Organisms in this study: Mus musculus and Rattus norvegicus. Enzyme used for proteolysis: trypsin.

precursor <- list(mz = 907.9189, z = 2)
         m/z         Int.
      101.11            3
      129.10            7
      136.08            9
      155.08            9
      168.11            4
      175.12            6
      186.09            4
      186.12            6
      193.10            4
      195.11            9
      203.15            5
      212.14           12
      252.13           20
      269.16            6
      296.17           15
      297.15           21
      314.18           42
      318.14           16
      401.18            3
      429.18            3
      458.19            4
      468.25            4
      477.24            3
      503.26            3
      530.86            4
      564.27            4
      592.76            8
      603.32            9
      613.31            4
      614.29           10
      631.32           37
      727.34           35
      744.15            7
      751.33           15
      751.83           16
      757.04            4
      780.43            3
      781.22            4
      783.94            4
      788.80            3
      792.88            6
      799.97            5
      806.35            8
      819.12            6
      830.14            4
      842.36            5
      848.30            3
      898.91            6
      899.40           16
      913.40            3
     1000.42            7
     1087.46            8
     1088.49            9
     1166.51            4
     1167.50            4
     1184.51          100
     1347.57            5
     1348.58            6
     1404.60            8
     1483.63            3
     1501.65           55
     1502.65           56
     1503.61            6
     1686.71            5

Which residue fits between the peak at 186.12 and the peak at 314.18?
That is a gap of 128.06, so it matches glutamine (Q) (residue mass 128.06).

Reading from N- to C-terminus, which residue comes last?
Arginine [R].

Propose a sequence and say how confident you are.
KGQPGYPSSADYSQSSR [0.99]

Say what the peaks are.
a1 = 101.11 | Imm-Y = 136.08 | internal PG = 155.08 | b2-H2O = 168.11 | y1 = 175.12 | internal GQ = 186.09 | b2 = 186.12 | b3-H2O = 296.17 | b3-NH3 = 297.15 | b3 = 314.18 | internal PGY = 318.14 | b5 = 468.25 | y4 = 477.24 | y5 = 564.27 | y11++ = 592.76 | a6 = 603.32 | b6-H2O = 613.31 | b6-NH3 = 614.29 | b6 = 631.32 | y6 = 727.34 | y14++ = 751.33 | y14++ isotope = 751.83 | y15-H2O++ = 806.35 | y7 = 842.36 | p-H2O++ = 898.91 | p-NH3++ = 899.40 | y8 = 913.40 | y9 = 1000.42 | y10 = 1087.46 | b11 = 1088.49 | y11-H2O = 1166.51 | y11-NH3 = 1167.50 | y11 = 1184.51 | y12 = 1347.57 | y12 isotope = 1348.58 | y13 = 1404.60 | y14-H2O = 1483.63 | y14 = 1501.65 | y14 isotope = 1502.65

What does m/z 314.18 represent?
You are looking at b3 at m/z 314.18, which corresponds to the first 3 residues (KGQ), charge 1+.

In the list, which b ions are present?
b2, b3, b5, b6 and b11.

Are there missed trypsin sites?
Cleavage was missed after K1, for a total of 1.

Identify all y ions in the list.
y1, y4, y5, y6, y7, y8, y9, y10, y11, y12, y13 and y14.